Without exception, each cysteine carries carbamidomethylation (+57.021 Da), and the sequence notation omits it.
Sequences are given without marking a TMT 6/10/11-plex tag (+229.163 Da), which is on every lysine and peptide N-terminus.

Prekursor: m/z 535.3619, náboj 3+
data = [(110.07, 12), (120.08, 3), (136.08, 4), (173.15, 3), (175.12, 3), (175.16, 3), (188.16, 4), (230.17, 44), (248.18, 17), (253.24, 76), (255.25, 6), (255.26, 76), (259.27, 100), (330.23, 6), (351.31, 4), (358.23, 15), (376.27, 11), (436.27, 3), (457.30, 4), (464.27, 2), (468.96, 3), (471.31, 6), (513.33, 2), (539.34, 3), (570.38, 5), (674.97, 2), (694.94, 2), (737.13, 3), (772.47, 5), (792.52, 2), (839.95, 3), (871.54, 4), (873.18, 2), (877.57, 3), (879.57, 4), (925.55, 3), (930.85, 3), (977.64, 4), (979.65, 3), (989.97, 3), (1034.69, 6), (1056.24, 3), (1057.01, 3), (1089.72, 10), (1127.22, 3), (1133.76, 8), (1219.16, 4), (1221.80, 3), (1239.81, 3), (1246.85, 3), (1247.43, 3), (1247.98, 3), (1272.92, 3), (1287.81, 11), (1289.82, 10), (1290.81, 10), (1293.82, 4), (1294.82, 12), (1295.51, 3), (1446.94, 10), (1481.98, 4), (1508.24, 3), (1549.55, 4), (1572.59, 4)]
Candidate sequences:
  QIVTTVKK, 90%
Modifications: only the fixed ones
Chemical formula: C65[13C]12H137N14[15N]3O18
Calculated mass: 1603.0641 Da
Share of listed intensity explained: 19%
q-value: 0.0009
Measured neutral mass: 1603.064 Da
Annotation:
230.17  intact tag
330.23  a(1)
358.23  b(1)
376.27  y(1)
471.31  b(2)
570.38  b(3)
772.47  b(5)
871.54  b(6)
1034.69  y(5)
1133.76  y(6)
1246.85  y(7)

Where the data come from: The sample under study is from Mytilus galloprovincialis. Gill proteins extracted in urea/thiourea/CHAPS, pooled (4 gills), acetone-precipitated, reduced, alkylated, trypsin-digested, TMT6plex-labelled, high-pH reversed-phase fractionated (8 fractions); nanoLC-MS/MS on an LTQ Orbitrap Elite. Recorded for this sample: run type: fraction series; material: gills; mixed conditions: control, solvent control (acetone) and TDCPP 10 µg/L at 7 and 28 days; extract: high pH reversed-phase peptide fraction; fraction: fraction 8. The sample was digested using trypsin. Source instrument: LTQ Orbitrap Elite.